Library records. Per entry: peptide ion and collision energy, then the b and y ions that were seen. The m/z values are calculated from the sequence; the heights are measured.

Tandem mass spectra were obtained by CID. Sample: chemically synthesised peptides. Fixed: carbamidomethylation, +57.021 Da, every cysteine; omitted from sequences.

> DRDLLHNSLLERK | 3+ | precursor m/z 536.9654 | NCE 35
[
- 272.135 2 [b2]
- 273.174 2 [y4^2]
- 303.214 11 [y2]
- 329.716 1 [y5^2]
- 373.232 3 [y6^2]
- 375.698 34 [b6^2]
- 387.162 10 [b3]
- 430.253 18 [y7^2]
- 432.257 51 [y3]
- 476.236 29 [b8^2]
- 498.783 100 [y8^2]
- 500.246 9 [b4]
- 545.341 21 [y4]
- 555.325 5 [y9^2]
- 589.320 8 [b10^2]
- 611.867 11 [y10^2]
- 613.330 42 [b5]
- 653.841 16 [b11^2]
- 658.425 20 [y5]
- 669.380 27 [y11^2]
- 731.892 12 [b12^2]
- 745.457 31 [y6]
- 747.431 2 [y12^2]
- 750.389 14 [b6]
- 859.500 23 [y7]
]

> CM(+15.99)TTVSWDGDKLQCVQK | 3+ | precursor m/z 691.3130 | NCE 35
[
- 267.639 2 [y4^2]
- 275.171 2 [y2]
- 308.073 9 [b2]
- 374.240 3 [y3]
- 388.210 2 [y6^2]
- 409.121 5 [b3]
- 452.258 11 [y7^2]
- 510.169 4 [b4]
- 534.270 8 [y4]
- 538.282 43 [y9^2]
- 595.795 9 [y10^2]
- 609.237 5 [b5]
- 649.263 5 [b11^2]
- 662.329 19 [y5]
- 705.805 1 [b12^2]
- 732.351 59 [y12^2]
- 769.834 1 [b13^2]
- 775.413 11 [y6]
- 781.885 35 [y13^2]
- 832.409 39 [y14^2]
- 849.850 6 [b14^2]
- 882.933 100 [y15^2]
- 899.384 4 [b15^2]
- 903.508 5 [y7]
- 956.451 6 [y16^2]
- 963.413 5 [b16^2]
- 997.375 6 [b8]
- 1018.535 2 [y8]
- 1075.556 5 [y9]
- 1169.424 2 [b10]
- 1190.583 3 [y10]
]

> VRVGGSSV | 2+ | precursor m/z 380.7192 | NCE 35
[
- 118.086 61 [y1]
- 205.118 68 [y2]
- 235.148 4 [b5^2]
- 256.177 100 [b2]
- 278.664 4 [b6^2]
- 292.150 21 [y3]
- 322.180 89 [b7^2]
- 331.185 36 [y7^2]
- 349.172 96 [y4]
- 355.245 29 [b3]
- 406.193 7 [y5]
- 412.267 14 [b4]
- 469.288 25 [b5]
- 505.262 89 [y6]
- 556.320 39 [b6]
- 643.352 75 [b7]
- 661.363 7 [y7]
]

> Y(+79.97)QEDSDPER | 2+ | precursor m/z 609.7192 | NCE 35
[
- 175.119 2 [y1]
- 304.162 2 [y2]
- 372.096 69 [b2]
- 401.214 91 [y3]
- 488.204 4 [y8^2]
- 501.138 17 [b3]
- 516.241 25 [y4]
- 603.273 20 [y5]
- 616.165 3 [b4]
- 703.197 12 [b5]
- 718.300 54 [y6]
- 818.224 41 [b6]
- 847.343 100 [y7]
- 1044.319 6 [b8]
]

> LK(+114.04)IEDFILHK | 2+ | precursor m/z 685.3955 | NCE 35
[
- 284.172 8 [y2]
- 356.229 25 [b2]
- 357.195 4 [b5^2]
- 397.256 11 [y3]
- 469.313 20 [b3]
- 487.271 1 [b7^2]
- 510.340 7 [y4]
- 598.356 9 [b4]
- 612.343 20 [b9^2]
- 628.854 37 [y9^2]
- 657.408 45 [y5]
- 713.383 14 [b5]
- 772.435 15 [y6]
- 860.451 5 [b6]
- 901.478 38 [y7]
- 973.535 15 [b7]
- 1014.562 100 [y8]
- 1086.619 24 [b8]
- 1223.678 8 [b9]
]

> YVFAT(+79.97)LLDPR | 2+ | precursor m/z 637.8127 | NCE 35
[
- 263.139 6 [b2]
- 272.172 100 [y2]
- 307.187 2 [y5^2]
- 387.199 27 [y3]
- 397.694 3 [y6^2]
- 410.207 4 [b3]
- 481.245 9 [b4]
- 500.283 16 [y4]
- 506.747 18 [y8^2]
- 556.281 3 [y9^2]
- 613.367 12 [y5]
- 775.343 3 [b6]
- 794.381 6 [y6]
- 865.418 3 [y7]
- 888.427 19 [b7]
- 1003.454 57 [b8]
- 1012.486 12 [y8]
- 1100.506 2 [b9]
]

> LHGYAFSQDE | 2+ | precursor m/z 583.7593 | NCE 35
[
- 251.150 4 [b2]
- 263.087 29 [y2]
- 308.172 2 [b3]
- 345.174 2 [b6^2]
- 388.690 3 [b7^2]
- 391.146 10 [y3]
- 452.719 10 [b8^2]
- 471.235 13 [b4]
- 478.178 58 [y4]
- 510.233 43 [b9^2]
- 527.217 9 [y9^2]
- 542.272 27 [b5]
- 625.246 17 [y5]
- 689.341 100 [b6]
- 696.284 8 [y6]
- 776.373 24 [b7]
- 859.347 1 [y7]
- 904.431 60 [b8]
- 916.368 4 [y8]
- 1019.458 27 [b9]
]

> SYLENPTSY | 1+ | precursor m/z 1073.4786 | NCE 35
[
- 364.187 6 [b3]
- 370.161 2 [y3]
- 467.214 85 [y4]
- 493.229 9 [b4]
- 581.257 37 [y5]
- 607.272 26 [b5]
- 704.325 7 [b6]
- 710.299 11 [y6]
- 805.373 24 [b7]
- 823.383 21 [y7]
- 892.405 100 [b8]
]

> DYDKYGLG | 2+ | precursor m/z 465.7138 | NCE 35
[
- 279.098 31 [b2]
- 394.124 6 [b3]
- 408.200 3 [y7^2]
- 409.208 7 [y4]
- 428.198 21 [b7^2]
- 522.219 3 [b4]
- 537.303 11 [y5]
- 652.330 100 [y6]
- 685.283 2 [b5]
- 742.304 5 [b6]
- 855.388 3 [b7]
]

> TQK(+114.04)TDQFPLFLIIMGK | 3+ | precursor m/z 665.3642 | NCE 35
[
- 204.134 2 [y2]
- 230.114 5 [b2]
- 335.175 7 [y3]
- 344.667 2 [b5^2]
- 408.696 2 [b6^2]
- 411.251 1 [y7^2]
- 448.259 13 [y4]
- 472.251 5 [b3]
- 482.230 29 [b7^2]
- 516.320 100 [y9^2]
- 530.757 9 [b8^2]
- 561.343 19 [y5]
- 573.299 9 [b4]
- 587.299 17 [b9^2]
- 589.854 26 [y10^2]
- 653.883 10 [y11^2]
- 674.427 14 [y6]
- 688.326 3 [b5]
- 711.397 2 [y12^2]
- 717.375 13 [b11^2]
- 761.921 3 [y13^2]
- 773.917 7 [b12^2]
- 816.385 13 [b6]
- 821.495 36 [y7]
- 830.459 7 [b13^2]
- 882.990 18 [y14^2]
- 895.979 6 [b14^2]
- 924.490 2 [b15^2]
- 934.579 11 [y8]
- 947.019 2 [y15^2]
- 963.453 48 [b7]
- 1031.632 54 [y9]
- 1178.701 3 [y10]
]

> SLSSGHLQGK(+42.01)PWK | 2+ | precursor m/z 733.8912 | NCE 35
[
- 285.138 1 [b6^2]
- 288.155 3 [b3]
- 333.192 10 [y2]
- 341.680 1 [b7^2]
- 430.245 63 [y3]
- 432.209 2 [b5]
- 434.220 6 [b9^2]
- 518.290 14 [y8^2]
- 519.272 2 [b10^2]
- 546.801 6 [y9^2]
- 567.799 3 [b11^2]
- 569.268 14 [b6]
- 590.317 20 [y10^2]
- 600.350 8 [y4]
- 633.833 67 [y11^2]
- 657.372 40 [y5]
- 660.838 12 [b12^2]
- 682.352 24 [b7]
- 690.375 5 [y12^2]
- 785.430 33 [y6]
- 810.410 24 [b8]
- 867.432 6 [b9]
- 898.515 39 [y7]
- 1035.573 14 [y8]
- 1037.537 100 [b10]
- 1092.595 13 [y9]
- 1134.590 30 [b11]
- 1179.627 8 [y10]
- 1266.659 10 [y11]
- 1320.670 15 [b12]
]

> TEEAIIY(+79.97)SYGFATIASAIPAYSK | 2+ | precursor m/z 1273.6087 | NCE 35
[
- 397.208 3 [y3]
- 431.177 2 [b4]
- 468.245 2 [y4]
- 544.261 3 [b5]
- 565.298 100 [y5]
- 657.345 3 [b6]
- 670.366 1 [y13^2]
- 678.382 15 [y6]
- 749.419 5 [y7]
- 836.451 22 [y8]
- 900.375 6 [b7]
- 907.488 53 [y9]
- 987.407 4 [b8]
- 1001.982 1 [y18^2]
- 1020.572 14 [y10]
- 1058.524 3 [y19^2]
- 1094.042 2 [y20^2]
- 1121.620 25 [y11]
- 1150.470 6 [b9]
- 1158.564 2 [y21^2]
- 1192.657 28 [y12]
- 1207.492 7 [b10]
- 1223.085 3 [y22^2]
- 1339.726 12 [y13]
- 1354.560 6 [b11]
- 1396.747 31 [y14]
- 1425.597 9 [b12]
- 1526.645 5 [b13]
- 1559.810 8 [y15]
- 1639.729 9 [b14]
- 1646.842 15 [y16]
- 1710.766 6 [b15]
- 1797.798 1 [b16]
- 1868.835 4 [b17]
- 1889.872 7 [y17]
- 1981.919 30 [b18]
]

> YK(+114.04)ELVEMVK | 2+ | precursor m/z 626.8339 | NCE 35
[
- 246.181 4 [y2]
- 359.712 2 [y6^2]
- 374.205 2 [b5^2]
- 377.222 11 [y3]
- 406.208 21 [b2]
- 438.727 3 [b6^2]
- 504.247 4 [b7^2]
- 506.264 27 [y4]
- 535.251 18 [b3]
- 545.302 23 [y8^2]
- 553.781 4 [b8^2]
- 605.333 27 [y5]
- 648.335 8 [b4]
- 718.417 26 [y6]
- 747.404 16 [b5]
- 847.459 100 [y7]
- 876.446 11 [b6]
- 1007.487 11 [b7]
- 1089.597 3 [y8]
- 1106.555 19 [b8]
]

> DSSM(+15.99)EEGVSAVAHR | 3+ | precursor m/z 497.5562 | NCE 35
[
- 175.119 7 [y1]
- 203.066 8 [b2]
- 241.645 2 [y4^2]
- 277.164 2 [y5^2]
- 312.178 3 [y2]
- 320.680 7 [y6^2]
- 383.215 9 [y3]
- 398.725 6 [y8^2]
- 437.134 2 [b4]
- 463.246 14 [y9^2]
- 482.283 9 [y4]
- 527.767 23 [y10^2]
- 553.320 3 [y5]
- 601.285 21 [y11^2]
- 640.353 6 [y6]
- 644.801 100 [y12^2]
- 688.317 2 [y13^2]
- 695.219 1 [b6]
- 752.240 1 [b7]
]